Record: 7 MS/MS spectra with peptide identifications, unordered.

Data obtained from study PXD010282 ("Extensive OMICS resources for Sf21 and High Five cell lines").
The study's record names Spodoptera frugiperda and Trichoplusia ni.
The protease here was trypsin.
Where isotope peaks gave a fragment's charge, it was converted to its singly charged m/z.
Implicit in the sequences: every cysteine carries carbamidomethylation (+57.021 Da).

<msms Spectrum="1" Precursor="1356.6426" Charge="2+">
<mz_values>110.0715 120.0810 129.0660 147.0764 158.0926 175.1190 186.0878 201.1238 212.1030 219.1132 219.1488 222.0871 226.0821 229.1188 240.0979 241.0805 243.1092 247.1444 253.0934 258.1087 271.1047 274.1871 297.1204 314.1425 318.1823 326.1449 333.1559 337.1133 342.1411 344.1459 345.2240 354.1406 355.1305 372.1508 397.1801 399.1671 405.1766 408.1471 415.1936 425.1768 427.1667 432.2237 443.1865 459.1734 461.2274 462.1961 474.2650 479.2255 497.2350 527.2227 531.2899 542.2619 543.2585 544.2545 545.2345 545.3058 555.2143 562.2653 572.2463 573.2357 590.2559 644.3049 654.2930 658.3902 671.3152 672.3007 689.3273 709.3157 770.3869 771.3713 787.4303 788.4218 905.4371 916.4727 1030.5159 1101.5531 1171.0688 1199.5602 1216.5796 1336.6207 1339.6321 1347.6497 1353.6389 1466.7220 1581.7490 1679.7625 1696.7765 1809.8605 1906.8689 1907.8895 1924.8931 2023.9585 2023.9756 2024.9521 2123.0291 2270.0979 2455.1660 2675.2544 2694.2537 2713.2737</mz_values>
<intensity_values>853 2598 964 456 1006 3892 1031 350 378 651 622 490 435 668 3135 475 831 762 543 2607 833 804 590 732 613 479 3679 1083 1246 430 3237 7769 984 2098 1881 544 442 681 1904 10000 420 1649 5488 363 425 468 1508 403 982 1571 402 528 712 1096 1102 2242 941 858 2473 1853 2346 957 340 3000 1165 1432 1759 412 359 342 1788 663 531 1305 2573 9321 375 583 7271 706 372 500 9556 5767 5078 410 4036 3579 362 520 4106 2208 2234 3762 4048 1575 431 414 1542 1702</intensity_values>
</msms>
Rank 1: EQNAFVVDLDDLHDANEELAEAVR - near certain, 99%
Organism: Spodoptera frugiperda
Marked peaks: 175.1190 y1+ | 274.1871 y2+ | 345.2240 y3+ | 474.2650 y4+ | 545.3058 y5+ | 658.3902 y6+ | 787.4303 y7+ | 916.4727 y8+ | 1030.5159 y9+ | 1101.5531 y10+ | 1216.5796 y11+ | 1353.6389 y12+ | 1466.7220 y13+ | 1581.7490 y14+ | 1696.7765 y15+ | 1809.8605 y16+ | 905.4371 y16++ | 1924.8931 y17+ | 2023.9585 y18+ | 2123.0291 y19+ | 2270.0979 y20+ | 1171.0688 y21++ | 2455.1660 y22+ | 258.1087 b2+ | 372.1508 b3+ | 443.1865 b4+ | 590.2559 b5+ | 689.3273 b6+ | 158.0926 y1-NH3+ | 1199.5602 y11-NH3+ | 1336.6207 y12-NH3+ | 1679.7625 y15-NH3+ | 1906.8689 y17-H2O+ | 240.0979 b2-H2O+ | 241.0805 b2-NH3+ | 354.1406 b3-H2O+ | 425.1768 b4-H2O+ | 572.2463 b5-H2O+ | 573.2357 b5-NH3+ | 671.3152 b6-H2O+ | 672.3007 b6-NH3+ | 770.3869 b7-H2O+ | 771.3713 b7-NH3+ | 415.1936 a4+ | 562.2653 a5+ | 186.0878 int NA | 201.1238 int DL-CO | 219.1132 int AF | 219.1488 int FV-CO | 229.1188 int DL | 243.1092 int QN | 247.1444 int FV | 253.0934 int HD | 318.1823 int AFV | 333.1559 int NAF | 344.1459 int DLD | 432.2237 int NAFV | 459.1734 int DLDD | 110.0715 immonium H | 120.0810 immonium F | 2024.9521 y18+ iso1

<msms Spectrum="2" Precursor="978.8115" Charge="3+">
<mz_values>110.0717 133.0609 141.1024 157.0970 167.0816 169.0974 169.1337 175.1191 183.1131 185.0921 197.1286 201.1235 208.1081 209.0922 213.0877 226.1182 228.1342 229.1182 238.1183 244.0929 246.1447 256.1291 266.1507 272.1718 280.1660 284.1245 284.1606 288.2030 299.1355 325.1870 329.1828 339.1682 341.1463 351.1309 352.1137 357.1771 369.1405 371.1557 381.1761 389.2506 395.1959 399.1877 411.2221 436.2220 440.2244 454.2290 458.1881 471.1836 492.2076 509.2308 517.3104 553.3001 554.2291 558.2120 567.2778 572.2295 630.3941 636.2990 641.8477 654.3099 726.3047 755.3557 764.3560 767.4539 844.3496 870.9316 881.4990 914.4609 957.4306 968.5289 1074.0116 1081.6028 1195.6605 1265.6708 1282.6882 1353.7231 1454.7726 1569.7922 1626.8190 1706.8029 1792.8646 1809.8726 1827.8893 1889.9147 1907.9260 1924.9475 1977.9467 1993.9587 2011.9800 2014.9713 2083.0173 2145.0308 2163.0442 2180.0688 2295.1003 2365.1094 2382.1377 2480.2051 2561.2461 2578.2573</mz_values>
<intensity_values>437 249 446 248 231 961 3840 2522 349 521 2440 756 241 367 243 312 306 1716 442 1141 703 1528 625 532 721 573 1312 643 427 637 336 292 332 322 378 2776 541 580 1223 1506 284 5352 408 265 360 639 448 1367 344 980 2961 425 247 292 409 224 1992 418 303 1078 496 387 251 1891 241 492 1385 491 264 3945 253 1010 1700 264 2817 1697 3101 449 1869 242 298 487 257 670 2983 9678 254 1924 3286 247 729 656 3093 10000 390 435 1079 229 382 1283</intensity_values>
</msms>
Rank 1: LDQPVSDPASPSNGDTASNLSNHIQTLR - near certain, 99%
Marked peaks: 175.1191 y1+ | 288.2030 y2+ | 389.2506 y3+ | 517.3104 y4+ | 630.3941 y5+ | 767.4539 y6+ | 881.4990 y7+ | 968.5289 y8+ | 1081.6028 y9+ | 1195.6605 y10+ | 1282.6882 y11+ | 641.8477 y11++ | 1353.7231 y12+ | 1454.7726 y13+ | 1569.7922 y14+ | 1626.8190 y15+ | 870.9316 y16++ | 1827.8893 y17+ | 1924.9475 y18+ | 2011.9800 y19+ | 2083.0173 y20+ | 2180.0688 y21+ | 2295.1003 y22+ | 2382.1377 y23+ | 2578.2573 y25+ | 229.1182 b2+ | 357.1771 b3+ | 454.2290 b4+ | 553.3001 b5+ | 755.3557 b7+ | 1265.6708 y11-NH3+ | 1809.8726 y17-H2O+ | 1907.9260 y18-NH3+ | 1993.9587 y19-H2O+ | 2163.0442 y21-NH3+ | 2365.1094 y23-NH3+ | 2561.2461 y25-NH3+ | 339.1682 b3-H2O+ | 436.2220 b4-H2O+ | 201.1235 a2+ | 329.1828 a3+ | 141.1024 int PA-CO | 157.0970 int SP-CO | 167.0816 int SP-H2O | 169.0974 int PA | 169.1337 int PV-CO | 185.0921 int SP | 197.1286 int PV | 213.0877 int DP | 226.1182 int QP | 228.1342 int NL | 238.1183 int PAS-H2O | 244.0929 int DQ | 256.1291 int PAS | 266.1507 int PVS-H2O | 284.1245 int DPA | 284.1606 int PVS | 299.1355 int PSN | 325.1870 int QPV | 341.1463 int DQP | 371.1557 int SDPA | 399.1877 int PVSD | 471.1836 int PSNGD | 567.2778 int PVSDPA | 572.2295 int PSNGDT | 110.0717 immonium H

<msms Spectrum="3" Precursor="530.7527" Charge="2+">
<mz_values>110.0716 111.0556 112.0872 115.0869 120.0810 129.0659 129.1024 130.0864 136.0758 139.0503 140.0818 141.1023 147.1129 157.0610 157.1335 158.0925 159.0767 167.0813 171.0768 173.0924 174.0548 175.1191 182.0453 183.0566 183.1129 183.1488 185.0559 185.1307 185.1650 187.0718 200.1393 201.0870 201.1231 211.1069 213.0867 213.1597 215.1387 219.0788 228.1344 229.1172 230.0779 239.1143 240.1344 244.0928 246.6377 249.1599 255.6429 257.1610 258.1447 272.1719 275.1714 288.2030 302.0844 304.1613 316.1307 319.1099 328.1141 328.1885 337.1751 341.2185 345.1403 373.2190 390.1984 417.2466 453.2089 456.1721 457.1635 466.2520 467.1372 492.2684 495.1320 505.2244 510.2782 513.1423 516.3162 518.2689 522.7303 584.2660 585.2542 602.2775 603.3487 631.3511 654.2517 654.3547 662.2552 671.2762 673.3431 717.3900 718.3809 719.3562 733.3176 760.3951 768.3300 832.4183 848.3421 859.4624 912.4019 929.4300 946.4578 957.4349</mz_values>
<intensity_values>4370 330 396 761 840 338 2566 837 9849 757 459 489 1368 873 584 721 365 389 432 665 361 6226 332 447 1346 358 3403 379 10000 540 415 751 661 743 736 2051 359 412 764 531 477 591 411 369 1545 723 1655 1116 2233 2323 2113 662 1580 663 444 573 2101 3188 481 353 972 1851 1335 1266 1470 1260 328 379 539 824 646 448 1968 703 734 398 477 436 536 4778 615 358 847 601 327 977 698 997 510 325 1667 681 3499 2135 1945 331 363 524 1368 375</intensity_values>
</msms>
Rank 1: VIDMPDDQK - near certain, 99%
Marked peaks: 147.1129 y1+ | 275.1714 y2+ | 390.1984 y3+ | 505.2244 y4+ | 602.2775 y5+ | 733.3176 y6+ | 848.3421 y7+ | 213.1597 b2+ | 328.1885 b3+ | 129.1024 y1-H2O+ | 130.0864 y1-NH3+ | 257.1610 y2-H2O+ | 258.1447 y2-NH3+ | 584.2660 y5-H2O+ | 585.2542 y5-NH3+ | 768.3300 b7-H2O+ | 185.1650 a2+ | 328.1141 int PDD | 456.1721 int PDDQ

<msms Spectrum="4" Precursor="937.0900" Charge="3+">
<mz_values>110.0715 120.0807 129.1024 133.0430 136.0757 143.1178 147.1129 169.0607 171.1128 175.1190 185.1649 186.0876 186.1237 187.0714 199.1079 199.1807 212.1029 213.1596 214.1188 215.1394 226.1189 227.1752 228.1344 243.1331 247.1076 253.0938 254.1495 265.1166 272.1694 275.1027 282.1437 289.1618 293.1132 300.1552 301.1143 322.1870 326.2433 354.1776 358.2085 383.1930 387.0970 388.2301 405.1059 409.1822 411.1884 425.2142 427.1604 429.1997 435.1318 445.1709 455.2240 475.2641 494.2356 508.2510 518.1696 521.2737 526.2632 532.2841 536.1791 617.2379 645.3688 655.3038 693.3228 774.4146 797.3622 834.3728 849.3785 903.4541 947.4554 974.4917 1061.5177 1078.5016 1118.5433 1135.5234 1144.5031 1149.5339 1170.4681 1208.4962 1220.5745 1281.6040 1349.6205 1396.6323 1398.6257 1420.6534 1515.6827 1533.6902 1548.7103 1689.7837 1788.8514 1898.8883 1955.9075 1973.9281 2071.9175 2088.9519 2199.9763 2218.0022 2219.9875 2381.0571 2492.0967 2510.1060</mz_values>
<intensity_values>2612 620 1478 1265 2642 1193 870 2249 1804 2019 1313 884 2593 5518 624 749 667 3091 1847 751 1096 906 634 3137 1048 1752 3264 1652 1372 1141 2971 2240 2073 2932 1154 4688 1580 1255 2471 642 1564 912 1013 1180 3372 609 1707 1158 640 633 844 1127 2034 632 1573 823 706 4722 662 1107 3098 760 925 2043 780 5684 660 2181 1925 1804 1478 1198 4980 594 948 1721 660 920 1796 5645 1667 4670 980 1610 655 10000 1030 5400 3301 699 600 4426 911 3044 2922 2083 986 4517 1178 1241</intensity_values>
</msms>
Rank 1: EGLEYEDGQVGVHDYGSAEELGSVGGR - near certain, 99%
Marked peaks: 175.1190 y1+ | 289.1618 y3+ | 388.2301 y4+ | 475.2641 y5+ | 532.2841 y6+ | 645.3688 y7+ | 774.4146 y8+ | 903.4541 y9+ | 974.4917 y10+ | 1061.5177 y11+ | 1118.5433 y12+ | 1281.6040 y13+ | 1396.6323 y14+ | 1533.6902 y15+ | 1689.7837 y17+ | 1788.8514 y18+ | 1973.9281 y20+ | 2088.9519 y21+ | 2218.0022 y22+ | 2381.0571 y23+ | 2510.1060 y24+ | 187.0714 b2+ | 300.1552 b3+ | 429.1997 b4+ | 1515.6827 y15-H2O+ | 1898.8883 y19-H2O+ | 1955.9075 y20-H2O+ | 2071.9175 y21-NH3+ | 2199.9763 y22-H2O+ | 2492.0967 y24-H2O+ | 169.0607 b2-H2O+ | 282.1437 b3-H2O+ | 411.1884 b4-H2O+ | 143.1178 int GL-CO | 171.1128 int GL | 186.0876 int GQ | 214.1188 int VGG | 215.1394 int LE-CO | 228.1344 int QV | 243.1331 int LE | 253.0938 int HD | 265.1166 int EY-CO | 275.1027 int EY-H2O | 293.1132 int EY | 301.1143 int DGQ | 409.1822 int GVHD | 110.0715 immonium H | 136.0757 immonium Y

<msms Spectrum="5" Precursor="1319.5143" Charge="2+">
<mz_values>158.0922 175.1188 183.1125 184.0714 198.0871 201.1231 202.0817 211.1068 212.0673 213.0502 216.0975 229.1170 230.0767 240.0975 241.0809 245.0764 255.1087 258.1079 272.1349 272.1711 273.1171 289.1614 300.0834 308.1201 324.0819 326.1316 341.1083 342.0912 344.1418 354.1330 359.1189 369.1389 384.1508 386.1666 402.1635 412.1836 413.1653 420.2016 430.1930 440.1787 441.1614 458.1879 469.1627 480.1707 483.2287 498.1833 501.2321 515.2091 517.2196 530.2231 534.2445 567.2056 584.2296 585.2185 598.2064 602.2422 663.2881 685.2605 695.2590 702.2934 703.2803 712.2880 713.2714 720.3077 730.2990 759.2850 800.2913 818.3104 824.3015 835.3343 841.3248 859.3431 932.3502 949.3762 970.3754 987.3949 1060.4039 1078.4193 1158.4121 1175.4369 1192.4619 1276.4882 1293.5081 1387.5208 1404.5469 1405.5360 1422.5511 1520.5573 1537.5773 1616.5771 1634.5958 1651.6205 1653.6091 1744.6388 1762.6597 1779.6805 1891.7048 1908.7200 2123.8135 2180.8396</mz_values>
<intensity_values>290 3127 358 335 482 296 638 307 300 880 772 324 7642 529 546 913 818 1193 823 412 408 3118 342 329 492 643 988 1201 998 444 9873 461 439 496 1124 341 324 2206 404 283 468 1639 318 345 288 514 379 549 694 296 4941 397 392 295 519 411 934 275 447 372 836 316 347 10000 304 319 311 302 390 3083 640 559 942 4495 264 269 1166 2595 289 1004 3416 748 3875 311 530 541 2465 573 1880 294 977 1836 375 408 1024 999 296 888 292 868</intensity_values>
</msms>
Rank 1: NDEVGSQEQNDETNENDGENMNR - near certain, 99%
Organism: Spodoptera frugiperda
Marked peaks: 175.1188 y1+ | 289.1614 y2+ | 420.2016 y3+ | 534.2445 y4+ | 663.2881 y5+ | 720.3077 y6+ | 835.3343 y7+ | 949.3762 y8+ | 1078.4193 y9+ | 1192.4619 y10+ | 1293.5081 y11+ | 1422.5511 y12+ | 1537.5773 y13+ | 1651.6205 y14+ | 1779.6805 y15+ | 1908.7200 y16+ | 2123.8135 y18+ | 2180.8396 y19+ | 230.0767 b2+ | 359.1189 b3+ | 458.1879 b4+ | 515.2091 b5+ | 602.2422 b6+ | 730.2990 b7+ | 859.3431 b8+ | 987.3949 b9+ | 158.0922 y1-NH3+ | 272.1349 y2-NH3+ | 517.2196 y4-NH3+ | 702.2934 y6-H2O+ | 703.2803 y6-NH3+ | 818.3104 y7-NH3+ | 932.3502 y8-NH3+ | 1060.4039 y9-H2O+ | 1175.4369 y10-NH3+ | 1276.4882 y11-NH3+ | 1404.5469 y12-H2O+ | 1405.5360 y12-NH3+ | 1520.5573 y13-NH3+ | 1634.5958 y14-NH3+ | 1762.6597 y15-NH3+ | 1891.7048 y16-NH3+ | 212.0673 b2-H2O+ | 213.0502 b2-NH3+ | 341.1083 b3-H2O+ | 342.0912 b3-NH3+ | 440.1787 b4-H2O+ | 441.1614 b4-NH3+ | 498.1833 b5-NH3+ | 584.2296 b6-H2O+ | 585.2185 b6-NH3+ | 712.2880 b7-H2O+ | 713.2714 b7-NH3+ | 841.3248 b8-H2O+ | 970.3754 b9-NH3+ | 202.0817 a2+ | 430.1930 a4+ | 198.0871 int SQ-H2O | 201.1231 int EV-CO | 211.1068 int EV-H2O | 216.0975 int SQ | 229.1170 int EV | 240.0975 int QE-H2O | 245.0764 int DE | 255.1087 int GSQ-H2O | 258.1079 int QE | 273.1171 int GSQ | 326.1316 int DEV-H2O | 344.1418 int DEV | 386.1666 int QEQ | 402.1635 int GSQE

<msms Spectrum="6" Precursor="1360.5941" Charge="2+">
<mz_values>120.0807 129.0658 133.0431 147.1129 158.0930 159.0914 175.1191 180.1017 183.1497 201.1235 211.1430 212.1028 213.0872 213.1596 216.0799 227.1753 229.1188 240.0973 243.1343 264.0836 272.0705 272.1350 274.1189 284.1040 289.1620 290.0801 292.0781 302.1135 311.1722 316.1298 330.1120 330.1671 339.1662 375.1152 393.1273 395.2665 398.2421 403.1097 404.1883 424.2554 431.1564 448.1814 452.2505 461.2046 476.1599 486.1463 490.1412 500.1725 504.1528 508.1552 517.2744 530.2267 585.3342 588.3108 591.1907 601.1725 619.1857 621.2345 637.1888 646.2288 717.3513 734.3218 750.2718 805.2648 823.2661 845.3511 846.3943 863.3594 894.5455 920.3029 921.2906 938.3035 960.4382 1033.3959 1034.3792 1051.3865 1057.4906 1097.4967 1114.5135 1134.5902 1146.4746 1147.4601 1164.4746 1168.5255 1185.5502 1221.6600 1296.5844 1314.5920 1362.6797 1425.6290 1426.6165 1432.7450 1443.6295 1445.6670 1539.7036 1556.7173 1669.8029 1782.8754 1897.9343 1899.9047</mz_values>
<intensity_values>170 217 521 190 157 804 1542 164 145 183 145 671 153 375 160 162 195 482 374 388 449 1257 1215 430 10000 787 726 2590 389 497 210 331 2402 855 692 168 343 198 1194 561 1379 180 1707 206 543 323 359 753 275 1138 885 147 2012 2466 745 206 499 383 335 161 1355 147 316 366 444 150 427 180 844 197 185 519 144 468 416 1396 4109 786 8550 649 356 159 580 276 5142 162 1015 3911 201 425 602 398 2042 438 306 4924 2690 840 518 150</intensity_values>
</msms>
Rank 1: DWECMTDLLLEEAGPNEEALDNR - near certain, 99%
Marked peaks: 175.1191 y1+ | 289.1620 y2+ | 404.1883 y3+ | 517.2744 y4+ | 588.3108 y5+ | 717.3513 y6+ | 846.3943 y7+ | 960.4382 y8+ | 1057.4906 y9+ | 1114.5135 y10+ | 1185.5502 y11+ | 1314.5920 y12+ | 1443.6295 y13+ | 1556.7173 y14+ | 1669.8029 y15+ | 1782.8754 y16+ | 302.1135 b2+ | 431.1564 b3+ | 591.1907 b4+ | 938.3035 b7+ | 1051.3865 b8+ | 1164.4746 b9+ | 158.0930 y1-NH3+ | 272.1350 y2-NH3+ | 1168.5255 y11-NH3+ | 1296.5844 y12-H2O+ | 1425.6290 y13-H2O+ | 1426.6165 y13-NH3+ | 1539.7036 y14-NH3+ | 284.1040 b2-H2O+ | 805.2648 b6-H2O+ | 274.1189 a2+ | 129.0658 int AG | 201.1235 int DL-CO | 212.1028 int PN | 227.1753 int LL | 229.1188 int DL | 243.1343 int LE | 264.0836 int CM-CO | 272.0705 int EC-H2O | 290.0801 int EC | 292.0781 int CM | 316.1298 int WE | 330.1671 int TDL | 375.1152 int CMT-H2O | 393.1273 int CMT | 461.2046 int MTDL | 476.1599 int WEC | 508.1552 int CMTD | 133.0431 immonium C(cam) | 159.0914 immonium W

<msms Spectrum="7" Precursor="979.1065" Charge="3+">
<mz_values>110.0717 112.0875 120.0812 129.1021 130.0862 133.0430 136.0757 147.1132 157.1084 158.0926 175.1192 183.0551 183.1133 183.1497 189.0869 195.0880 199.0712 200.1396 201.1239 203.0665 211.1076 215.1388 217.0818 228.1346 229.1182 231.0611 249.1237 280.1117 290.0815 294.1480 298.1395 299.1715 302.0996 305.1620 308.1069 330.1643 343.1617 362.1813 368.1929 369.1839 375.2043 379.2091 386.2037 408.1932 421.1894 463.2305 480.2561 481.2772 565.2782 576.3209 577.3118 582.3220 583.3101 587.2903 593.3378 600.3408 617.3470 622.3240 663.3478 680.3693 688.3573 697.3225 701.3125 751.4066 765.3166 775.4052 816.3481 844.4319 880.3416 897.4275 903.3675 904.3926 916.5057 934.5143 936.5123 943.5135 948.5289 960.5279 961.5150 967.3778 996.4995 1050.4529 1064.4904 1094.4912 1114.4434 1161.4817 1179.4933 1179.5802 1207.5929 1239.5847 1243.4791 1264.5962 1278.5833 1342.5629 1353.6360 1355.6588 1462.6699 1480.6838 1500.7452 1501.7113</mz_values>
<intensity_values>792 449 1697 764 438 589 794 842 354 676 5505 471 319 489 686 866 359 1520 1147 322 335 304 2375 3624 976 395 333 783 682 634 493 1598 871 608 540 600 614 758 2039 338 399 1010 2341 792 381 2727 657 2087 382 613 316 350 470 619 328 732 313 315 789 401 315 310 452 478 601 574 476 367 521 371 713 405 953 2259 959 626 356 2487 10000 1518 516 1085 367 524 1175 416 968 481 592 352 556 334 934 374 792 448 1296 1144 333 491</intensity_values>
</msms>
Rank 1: SEICEPIHQLADSLVEFSDNNENM[Oxidation]K - near certain, 99%
Organism: Spodoptera frugiperda
Marked peaks: 147.1132 y1+ | 294.1480 y2+ | 408.1932 y3+ | 765.3166 y6+ | 880.3416 y7+ | 967.3778 y8+ | 1114.4434 y9+ | 1243.4791 y10+ | 1342.5629 y11+ | 217.0818 b2+ | 330.1643 b3+ | 1094.4912 b9+ | 1207.5929 b10+ | 697.3225 b12++ | 1480.6838 b13+ | 129.1021 y1-H2O+ | 130.0862 y1-NH3+ | 816.3481 y7-CH4SO+ | 1050.4529 y9-CH4SO+ | 1179.4933 y10-CH4SO+ | 199.0712 b2-H2O+ | 1462.6699 b13-H2O+ | 189.0869 a2+ | 1179.5802 a10+ | 110.0717 immonium H | 120.0812 immonium F | 133.0430 immonium C(cam)